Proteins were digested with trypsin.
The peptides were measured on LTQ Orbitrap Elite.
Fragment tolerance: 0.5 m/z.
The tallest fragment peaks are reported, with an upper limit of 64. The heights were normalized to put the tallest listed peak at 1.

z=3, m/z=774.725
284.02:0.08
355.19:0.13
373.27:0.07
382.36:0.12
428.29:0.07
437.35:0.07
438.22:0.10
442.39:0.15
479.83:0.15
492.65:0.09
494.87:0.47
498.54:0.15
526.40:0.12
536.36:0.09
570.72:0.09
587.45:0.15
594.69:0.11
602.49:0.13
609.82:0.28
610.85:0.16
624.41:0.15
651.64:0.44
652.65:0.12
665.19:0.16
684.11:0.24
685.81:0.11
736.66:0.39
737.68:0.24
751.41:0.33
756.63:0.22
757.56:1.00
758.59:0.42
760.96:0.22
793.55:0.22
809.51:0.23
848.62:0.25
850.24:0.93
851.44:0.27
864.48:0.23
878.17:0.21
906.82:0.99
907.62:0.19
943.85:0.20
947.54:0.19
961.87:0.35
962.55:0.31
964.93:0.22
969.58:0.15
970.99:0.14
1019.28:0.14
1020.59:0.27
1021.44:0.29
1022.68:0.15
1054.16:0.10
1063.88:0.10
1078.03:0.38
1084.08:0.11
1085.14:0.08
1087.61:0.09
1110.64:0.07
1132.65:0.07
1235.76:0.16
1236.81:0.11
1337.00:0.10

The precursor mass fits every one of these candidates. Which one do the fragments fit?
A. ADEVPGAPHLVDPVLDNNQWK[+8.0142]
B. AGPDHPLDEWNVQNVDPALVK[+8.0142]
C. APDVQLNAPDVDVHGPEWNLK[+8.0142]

Answer C: APDVQLNAPDVDVHGPEWNLK[+8.0142].

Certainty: secure
Annotated peaks: 757.56 [y13^2+], 906.82 [y16^2+], 850.24 [y15^2+], 494.87 [y8^2+], 651.64 [y11^2+], 736.66 [b14^2+], 1078.03 [y19^2+], 751.41 [y20^3+], 1021.44 [b10], 809.51 [b8], 878.17 [b17^2+], 1235.76 [b12], 624.41 [b6], 355.19 [a4], 382.36 [y3], 1236.81 [b12 M+1], 1087.61 [y9], 284.02 [b3]